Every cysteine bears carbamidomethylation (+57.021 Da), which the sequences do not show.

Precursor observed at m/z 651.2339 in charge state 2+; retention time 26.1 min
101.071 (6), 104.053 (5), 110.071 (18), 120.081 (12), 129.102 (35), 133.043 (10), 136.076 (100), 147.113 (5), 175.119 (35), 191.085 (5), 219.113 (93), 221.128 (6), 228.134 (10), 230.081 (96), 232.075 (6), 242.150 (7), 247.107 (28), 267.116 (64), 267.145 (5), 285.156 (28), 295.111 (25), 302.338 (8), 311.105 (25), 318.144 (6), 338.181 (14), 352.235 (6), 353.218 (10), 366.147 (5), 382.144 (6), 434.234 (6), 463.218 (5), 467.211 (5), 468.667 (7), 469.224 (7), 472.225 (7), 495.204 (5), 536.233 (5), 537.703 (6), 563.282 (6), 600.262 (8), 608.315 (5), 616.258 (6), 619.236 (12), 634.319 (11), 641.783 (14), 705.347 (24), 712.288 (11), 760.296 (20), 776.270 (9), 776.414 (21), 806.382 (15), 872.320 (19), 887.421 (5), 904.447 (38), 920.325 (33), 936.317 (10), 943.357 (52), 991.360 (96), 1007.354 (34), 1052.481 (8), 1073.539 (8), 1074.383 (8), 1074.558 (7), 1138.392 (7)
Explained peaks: 175.119 y(1) +R | 338.181 y(2) +Y | 469.224 y(3) +M | 600.262 y(4) +M | 760.296 y(5) +C | 920.325 y(6) +C | 991.360 y(7) +A | 1138.392 y(8) +M[+15.9949] | 311.105 b(2) +YM[+15.9949] | 382.144 b(3) +A | 247.107 b(2)-CH4SO | 318.144 b(3)-CH4SO | 619.236 prec-CH4SO++ | 104.053 imm. M | 133.043 imm. C(cam) | 136.076 imm. Y
Suggested sequence: YM[+15.9949]ACCMMYR
Match confidence: firm
PTMs: oxidation on M2
Molecular formula: C52H80N14O15S5
Calculated mass: 1300.4531 Da
Mass error: +0.1 ppm
Share of listed intensity explained: 34%
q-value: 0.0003

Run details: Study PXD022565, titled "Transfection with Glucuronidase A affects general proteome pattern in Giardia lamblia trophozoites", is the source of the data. organism=Giardia duodenalis assemblage B. Conditions of this sample: strain: WBC6; material: trophozoites; genotype: wild type (untransfected); medium: modified TYI-S-33. The protein sample was treated with trypsin for digestion. Acquired on Q Exactive HF with HCD.